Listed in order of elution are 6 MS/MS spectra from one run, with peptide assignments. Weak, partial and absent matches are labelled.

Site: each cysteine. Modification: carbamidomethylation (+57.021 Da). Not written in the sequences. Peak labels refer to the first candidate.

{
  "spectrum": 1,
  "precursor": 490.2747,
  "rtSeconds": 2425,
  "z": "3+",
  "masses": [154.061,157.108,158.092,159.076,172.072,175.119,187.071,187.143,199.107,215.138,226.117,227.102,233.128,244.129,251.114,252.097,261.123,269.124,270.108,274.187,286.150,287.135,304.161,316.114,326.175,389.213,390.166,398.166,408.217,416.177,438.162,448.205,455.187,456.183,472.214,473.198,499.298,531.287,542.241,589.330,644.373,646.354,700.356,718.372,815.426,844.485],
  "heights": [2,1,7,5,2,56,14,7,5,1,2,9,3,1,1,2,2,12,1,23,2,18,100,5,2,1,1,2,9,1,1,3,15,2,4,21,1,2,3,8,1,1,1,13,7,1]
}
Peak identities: 187.143 (a2), 215.138 (b2), 304.161 (b6-H2O^2+), 389.213 (y5), 531.287 (y7), 644.373 (y8), 844.485 (y10)
Peptide candidates:
1. TLTATHTVLAAGGAGK, probable
Calculated mass: 1467.8045 Da | From protein: L-aspartate oxidase (nadB, Q1LJD1) | Location: 185-200 | Observed mass: 1467.802 Da
Likely interfering peptide: YPEVTDVR, 2+, precursor 489.75. Ions: 175.119 (y1), 261.123 (b2), 274.187 (y2), 390.166 (b3), 589.330 (y5), 718.372 (y6), 815.426 (y7)

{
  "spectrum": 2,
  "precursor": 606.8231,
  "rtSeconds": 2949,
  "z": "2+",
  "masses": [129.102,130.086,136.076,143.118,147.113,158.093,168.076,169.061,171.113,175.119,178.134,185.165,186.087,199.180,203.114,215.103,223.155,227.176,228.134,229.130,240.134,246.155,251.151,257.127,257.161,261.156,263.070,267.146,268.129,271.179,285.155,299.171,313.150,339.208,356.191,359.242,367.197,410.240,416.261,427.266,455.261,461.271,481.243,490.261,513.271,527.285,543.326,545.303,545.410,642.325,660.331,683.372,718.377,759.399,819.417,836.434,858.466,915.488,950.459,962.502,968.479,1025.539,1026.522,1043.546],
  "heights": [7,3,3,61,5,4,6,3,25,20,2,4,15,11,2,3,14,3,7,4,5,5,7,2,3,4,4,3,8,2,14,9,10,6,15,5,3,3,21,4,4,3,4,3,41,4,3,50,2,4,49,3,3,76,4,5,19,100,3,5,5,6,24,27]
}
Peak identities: 129.102 (y1-H2O), 130.086 (y1-NH3), 147.113 (y1), 223.155 (a2), 251.151 (b2), 836.434 (b7), 962.502 (y8)
Peptide candidates:
1. HITNLQEMVK, probable
Calculated mass: 1211.6332 Da | From protein: sn-glycerol-3-phosphate-binding periplasmic protein UgpB (ugpB, Q1LLP2) | Location: 232-241 | Observed mass: 1211.632 Da
Likely interfering peptide: M(ox)DMTLDVSER, 2+, precursor 606.76. Ions: 175.119 (y1), 263.070 (b2), 490.261 (y4), 718.377 (y6), 819.417 (y7), 950.459 (y8)

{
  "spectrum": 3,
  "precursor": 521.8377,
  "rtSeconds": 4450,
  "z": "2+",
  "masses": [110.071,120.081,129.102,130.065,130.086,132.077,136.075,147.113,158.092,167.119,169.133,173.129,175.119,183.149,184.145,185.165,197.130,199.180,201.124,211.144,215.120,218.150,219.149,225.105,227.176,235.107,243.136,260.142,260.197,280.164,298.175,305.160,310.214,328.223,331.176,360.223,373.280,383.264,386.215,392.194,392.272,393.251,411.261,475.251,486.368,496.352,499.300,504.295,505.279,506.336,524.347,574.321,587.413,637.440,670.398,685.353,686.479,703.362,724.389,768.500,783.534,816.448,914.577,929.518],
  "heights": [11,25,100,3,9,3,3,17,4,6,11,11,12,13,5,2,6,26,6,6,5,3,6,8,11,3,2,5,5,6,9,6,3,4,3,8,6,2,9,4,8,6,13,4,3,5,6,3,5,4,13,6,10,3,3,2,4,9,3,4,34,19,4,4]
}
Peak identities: 129.102 (y1-H2O), 130.086 (y1-NH3), 147.113 (y1), 260.142 (b2), 260.197 (y2), 373.280 (y3), 383.264 (y7-H2O^2+), 392.272 (y7^2+), 486.368 (y4), 587.413 (y5), 670.398 (b6), 686.479 (y6), 783.534 (y7), 914.577 (y8)
Peptide candidates:
1. KMPVTILLK, confident
Calculated mass: 1041.6620 Da | From protein: DNA-directed RNA polymerase subunit beta (rpoB, Q1LI20) | Location: 206-214 | Observed mass: 1041.661 Da
Likely interfering peptide: ILLEVDGGVK, 2+, precursor 521.81. Ions: 227.176 (b2), 360.223 (y4), 475.251 (y5), 574.321 (y6), 703.362 (y7), 816.448 (y8)

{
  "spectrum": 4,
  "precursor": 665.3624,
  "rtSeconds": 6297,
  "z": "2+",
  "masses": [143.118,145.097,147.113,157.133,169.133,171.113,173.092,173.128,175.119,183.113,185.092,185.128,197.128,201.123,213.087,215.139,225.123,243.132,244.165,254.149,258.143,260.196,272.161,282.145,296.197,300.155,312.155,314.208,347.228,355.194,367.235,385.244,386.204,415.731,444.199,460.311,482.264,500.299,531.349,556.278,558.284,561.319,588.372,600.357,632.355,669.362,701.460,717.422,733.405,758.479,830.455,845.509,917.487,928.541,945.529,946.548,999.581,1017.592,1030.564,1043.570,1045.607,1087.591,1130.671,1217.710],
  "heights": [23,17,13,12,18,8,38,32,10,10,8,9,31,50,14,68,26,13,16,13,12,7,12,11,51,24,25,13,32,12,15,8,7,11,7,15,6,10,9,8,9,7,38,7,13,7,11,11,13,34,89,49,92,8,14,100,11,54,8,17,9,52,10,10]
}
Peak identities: 175.119 (y1), 215.139 (a2), 225.123 (b2-H2O), 243.132 (b2), 258.143 (GIS internal), 272.161 (a3), 282.145 (b3-H2O), 300.155 (b3), 415.731 (y7^2+), 482.264 (b5-H2O), 561.319 (y4), 632.355 (y5), 733.405 (y6), 830.455 (y7), 917.487 (y8), 1030.564 (y9), 1087.591 (y10)
Peptide candidates:
1. EIGISPTALLCR, confident
Calculated mass: 1328.7122 Da | From protein: CTP synthase (pyrG, Q1LPI8) | Location: 204-215 | Observed mass: 1328.710 Da
Likely interfering peptide: LSLATSGIGAISLK, 2+, precursor 665.90. Ions: 147.113 (y1), 201.123 (b2), 260.196 (y2), 314.208 (b3), 347.228 (y3), 385.244 (b4), 460.311 (y4), 531.349 (y5), 588.372 (y6), 701.460 (y7), 758.479 (y8), 845.509 (y9), 1017.592 (y11), 1130.671 (y12), 1217.710 (y13)

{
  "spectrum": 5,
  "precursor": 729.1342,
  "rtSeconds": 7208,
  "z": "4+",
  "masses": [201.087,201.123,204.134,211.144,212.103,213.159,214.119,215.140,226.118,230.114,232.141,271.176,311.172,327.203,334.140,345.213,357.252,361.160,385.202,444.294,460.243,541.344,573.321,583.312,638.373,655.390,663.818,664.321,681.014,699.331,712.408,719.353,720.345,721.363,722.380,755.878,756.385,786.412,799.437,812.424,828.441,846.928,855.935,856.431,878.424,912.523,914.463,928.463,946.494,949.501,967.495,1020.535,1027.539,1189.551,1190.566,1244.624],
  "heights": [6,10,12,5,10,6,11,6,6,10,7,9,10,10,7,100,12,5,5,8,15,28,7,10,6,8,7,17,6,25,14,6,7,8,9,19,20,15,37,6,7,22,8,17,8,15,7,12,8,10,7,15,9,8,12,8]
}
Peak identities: 232.141 (y2), 271.176 (y5^2+), 444.294 (y4), 541.344 (y5), 638.373 (y6-NH3), 655.390 (y6), 663.818 (b11^2+), 699.331 (b12^2+), 712.408 (y7), 755.878 (b13^2+), 756.385 (b13^2+ isotope), 799.437 (y8), 812.424 (b14^2+), 846.928 (b15-H2O^2+), 855.935 (b15^2+), 912.523 (y9), 928.463 (b16-H2O^2+), 1189.551 (b10)
Peptide candidates:
1. LAGQHQDYIYHALLSYQISGNPLVGR, confident
Calculated mass: 2912.4933 Da | From protein: Cytochrome c553 (Rmet_0988, Q1LPQ2) | Location: 59-84 | Observed mass: 2912.508 Da

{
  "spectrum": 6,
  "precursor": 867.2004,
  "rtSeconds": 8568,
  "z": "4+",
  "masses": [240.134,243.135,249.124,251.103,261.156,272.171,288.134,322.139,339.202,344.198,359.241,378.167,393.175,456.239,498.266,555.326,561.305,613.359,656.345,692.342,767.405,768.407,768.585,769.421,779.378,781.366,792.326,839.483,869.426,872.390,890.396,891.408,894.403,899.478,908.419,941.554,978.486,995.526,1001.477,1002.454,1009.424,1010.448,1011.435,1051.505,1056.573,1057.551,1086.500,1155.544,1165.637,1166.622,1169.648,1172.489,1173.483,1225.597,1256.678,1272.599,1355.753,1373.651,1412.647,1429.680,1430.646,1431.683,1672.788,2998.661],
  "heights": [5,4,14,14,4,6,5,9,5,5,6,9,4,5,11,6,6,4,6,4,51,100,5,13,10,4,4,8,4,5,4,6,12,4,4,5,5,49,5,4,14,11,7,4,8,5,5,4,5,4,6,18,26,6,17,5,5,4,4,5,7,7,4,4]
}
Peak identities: 249.124 (b2), 344.198 (b3-H2O), 456.239 (y4), 498.266 (y9^2+), 656.345 (y6), 769.421 (y7), 978.486 (y9-NH3), 995.526 (y9), 1001.477 (b20-H2O^2+), 1165.637 (y11)
Peptide candidates:
1. FTLSLSGTVSGDNFHLTGNAPIAGIPEISIHGSR, possible
Observed mass: 3464.772 Da
Likely interfering peptide: SYAAEDATVIFGTVYDDSMSDALR, 3+, precursor 866.39. Ions: 251.103 (b2), 322.139 (b3), 359.241 (y3), 393.175 (b4), 692.342 (y6), 894.403 (y8), 1009.424 (y9), 1172.489 (y10)

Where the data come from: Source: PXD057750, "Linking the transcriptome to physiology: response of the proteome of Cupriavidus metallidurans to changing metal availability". The material is from Cupriavidus metallidurans CH34. Cupriavidus metallidurans CH34 and its plasmid-free derivative AE104 were challenged with a toxic metal mix or starved of metals with EDTA and compared with untreated controls. Label-free bottom-up proteomics measured the proteome changes after 3 hours (1.5 cell duplications), in soluble and membrane fractions. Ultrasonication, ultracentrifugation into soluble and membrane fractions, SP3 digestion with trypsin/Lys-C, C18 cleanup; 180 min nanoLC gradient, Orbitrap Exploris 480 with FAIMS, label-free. Cleavage enzyme: trypsin. Spectra from Orbitrap Exploris 480, fragmentation method HCD.